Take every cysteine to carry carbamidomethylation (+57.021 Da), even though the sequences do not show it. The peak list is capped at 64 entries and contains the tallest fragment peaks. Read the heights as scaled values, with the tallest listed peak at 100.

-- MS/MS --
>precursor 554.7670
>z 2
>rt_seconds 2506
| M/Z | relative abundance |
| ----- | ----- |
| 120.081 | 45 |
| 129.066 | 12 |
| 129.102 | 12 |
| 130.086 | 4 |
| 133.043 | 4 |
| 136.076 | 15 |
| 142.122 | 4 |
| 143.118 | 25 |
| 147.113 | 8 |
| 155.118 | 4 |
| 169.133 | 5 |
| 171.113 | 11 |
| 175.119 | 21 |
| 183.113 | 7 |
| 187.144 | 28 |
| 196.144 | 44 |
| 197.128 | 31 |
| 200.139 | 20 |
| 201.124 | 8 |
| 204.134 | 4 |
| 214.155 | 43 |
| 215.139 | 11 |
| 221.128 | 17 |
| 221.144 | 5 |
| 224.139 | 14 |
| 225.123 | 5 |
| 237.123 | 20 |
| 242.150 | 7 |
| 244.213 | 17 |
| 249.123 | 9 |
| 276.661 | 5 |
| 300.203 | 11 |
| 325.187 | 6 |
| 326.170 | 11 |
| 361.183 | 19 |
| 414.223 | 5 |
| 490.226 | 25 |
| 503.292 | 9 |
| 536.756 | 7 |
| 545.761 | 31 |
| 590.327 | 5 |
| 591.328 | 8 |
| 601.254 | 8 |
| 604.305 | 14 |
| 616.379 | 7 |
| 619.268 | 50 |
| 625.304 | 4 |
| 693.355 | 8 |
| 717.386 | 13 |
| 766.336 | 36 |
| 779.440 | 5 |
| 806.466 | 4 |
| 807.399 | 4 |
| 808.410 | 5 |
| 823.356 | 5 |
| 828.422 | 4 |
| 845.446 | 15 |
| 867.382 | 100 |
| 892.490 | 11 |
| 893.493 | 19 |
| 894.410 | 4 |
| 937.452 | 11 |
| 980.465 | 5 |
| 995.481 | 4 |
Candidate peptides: {"QITFEEGER": "very strong"}
PTMs: none; Monoisotopic mass: 1107.5197 Da; Matched intensity: 56%; Source protein: Rab family GTPase (EHI_024680, A0A8U0WPH8); Position in protein: 129-137; Taxon: Entamoeba histolytica; Order not fixed by the main ion series: G7-E8
Marked peaks:
y1	175.119
y3	361.183
y4	490.226
y5	619.268
y6	766.336
y7	867.382
y8	980.465
b2	242.150
y5-H2O	601.254
b2-H2O	224.139
b2-NH3	225.123
b3-H2O	325.187
b3-NH3	326.170
a2	214.155
parent-H2O(2+)	545.761
int. IT-CO	187.144
int. IT-H2O	197.128
int. IT	215.139
int. TF-CO	221.128
int. TF	249.123
Imm-F	120.081

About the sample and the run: Species sampled: Entamoeba histolytica HM-1:IMSS. Sample details: strain: HM-1:IMSS; material: trophozoites; genotype: empty vector (pEhEx-HA mock); treatment: DSP crosslinking; medium: BIS medium; extract: anti-HA co-immunoprecipitation eluate. The digesting enzyme was trypsin. Measurements were performed with Orbitrap Fusion Lumos as the instrument.